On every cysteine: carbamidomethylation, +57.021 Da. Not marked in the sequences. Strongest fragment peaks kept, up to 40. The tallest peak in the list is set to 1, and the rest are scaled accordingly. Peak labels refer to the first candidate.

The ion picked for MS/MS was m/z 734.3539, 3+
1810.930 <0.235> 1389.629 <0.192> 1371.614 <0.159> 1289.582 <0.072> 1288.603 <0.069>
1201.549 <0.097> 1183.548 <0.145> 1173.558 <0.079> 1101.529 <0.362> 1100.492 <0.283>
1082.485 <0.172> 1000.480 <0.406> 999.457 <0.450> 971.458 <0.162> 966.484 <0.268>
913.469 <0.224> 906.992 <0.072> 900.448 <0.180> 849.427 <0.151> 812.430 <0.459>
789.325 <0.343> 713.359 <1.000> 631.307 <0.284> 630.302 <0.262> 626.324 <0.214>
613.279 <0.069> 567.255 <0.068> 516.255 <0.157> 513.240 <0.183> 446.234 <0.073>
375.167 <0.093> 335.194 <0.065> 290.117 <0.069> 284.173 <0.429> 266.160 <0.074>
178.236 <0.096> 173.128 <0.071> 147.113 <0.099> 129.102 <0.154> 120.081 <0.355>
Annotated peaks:
mz,ion
147.113,y1 +K
284.173,y2 +H
513.240,y4 +ND
626.324,y5 +L
713.359,y6 +S
812.430,y7 +V
913.469,y8 +T
789.325,b7
999.457,b9 +PL
1100.492,b10 +T
1201.549,b11 +T
1288.603,b12 +S
1389.629,b13 +T
129.102,y1-H2O
266.160,y2-H2O
1082.485,b10-H2O
1183.548,b11-H2O
1371.614,b13-H2O
971.458,a9
1173.558,a11
120.081,immonium F
Proposed sequence: (pyro)-QSGFDDRPLTTSTVSLNDHK - confident
Mass error: +0.1 ppm
Explained intensity: 64%
Protein match: Coiled-coil domain-containing protein 186 (LOC113492347, A0A7E5VBF5)
Position in protein: 125-144
Order taken from the database: Q1-R7, P8-L9, N17-D18

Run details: Organisms in this study: Spodoptera frugiperda and Trichoplusia ni. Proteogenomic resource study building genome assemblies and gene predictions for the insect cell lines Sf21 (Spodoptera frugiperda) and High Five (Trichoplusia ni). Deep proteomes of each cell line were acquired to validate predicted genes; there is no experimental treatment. Conditions of this sample: strain: High Five; material: cells; extract: tryptic peptides, high pH reversed-phase prefractionated; method: MaxQuant Andromeda peak list, HCD FTMS. Proteins were cut into peptides with trypsin. Where isotope peaks gave a fragment's charge, it was converted to its singly charged m/z.